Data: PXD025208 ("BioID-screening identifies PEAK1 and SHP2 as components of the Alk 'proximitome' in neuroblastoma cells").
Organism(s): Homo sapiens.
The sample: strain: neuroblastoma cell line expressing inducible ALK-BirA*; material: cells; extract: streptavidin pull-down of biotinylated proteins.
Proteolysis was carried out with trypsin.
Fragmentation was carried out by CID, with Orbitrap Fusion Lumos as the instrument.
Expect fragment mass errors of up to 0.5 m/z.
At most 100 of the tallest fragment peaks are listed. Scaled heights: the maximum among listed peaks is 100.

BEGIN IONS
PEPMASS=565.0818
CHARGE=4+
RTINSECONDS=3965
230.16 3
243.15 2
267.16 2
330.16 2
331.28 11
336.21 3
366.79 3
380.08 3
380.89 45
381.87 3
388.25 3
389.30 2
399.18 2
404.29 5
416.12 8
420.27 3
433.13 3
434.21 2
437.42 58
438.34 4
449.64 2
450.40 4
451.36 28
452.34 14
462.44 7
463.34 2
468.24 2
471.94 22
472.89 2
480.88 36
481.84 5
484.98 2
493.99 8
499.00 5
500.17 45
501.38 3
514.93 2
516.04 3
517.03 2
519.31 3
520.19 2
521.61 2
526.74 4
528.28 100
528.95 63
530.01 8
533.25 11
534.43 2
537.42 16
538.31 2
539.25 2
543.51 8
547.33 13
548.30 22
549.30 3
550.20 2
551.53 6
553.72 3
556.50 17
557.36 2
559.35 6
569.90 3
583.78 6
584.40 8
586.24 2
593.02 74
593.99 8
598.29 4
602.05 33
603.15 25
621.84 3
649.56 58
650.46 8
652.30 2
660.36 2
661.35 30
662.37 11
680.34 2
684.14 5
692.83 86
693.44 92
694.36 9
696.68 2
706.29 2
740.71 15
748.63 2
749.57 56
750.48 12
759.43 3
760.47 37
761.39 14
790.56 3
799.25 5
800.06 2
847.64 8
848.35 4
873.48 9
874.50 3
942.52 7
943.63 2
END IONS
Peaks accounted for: 528.28 = b7-H2O++ or y6++ | 693.44 = y3 | 692.83 = y9++ | 593.02 = y7++ | 649.56 = y8++ | 749.57 = y10++ | 500.17 = y10+++ | 760.47 = b4 | 602.05 = b8++ | 661.35 = b3 | 451.36 = y1 | 537.42 = b7++ | 761.39 = b4 13C | 547.33 = y2-NH3 | 331.28 = b3++ | 533.25 = b2 | 662.37 = b3 13C | 694.36 = y3 13C | 873.48 = b5 | 847.64 = b12++ | 942.52 = b6-H2O | 404.29 = b1 | 874.50 = b5 13C | 534.43 = b2 13C
Best match: [+304.2071]-VEQVLSLEPQHELK[+304.2071]
Probability: 99%
Calculated mass: 2256.2975 Da
Matched intensity: 58%
Backbone bonds with an ion: 11 of 13
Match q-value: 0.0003
Protein: Vesicle-associated membrane protein-associated protein B/C (VAPB, O95292)
Residues: 4-17
Observed mass: 2256.298 Da
Order taken from the database: P9-H11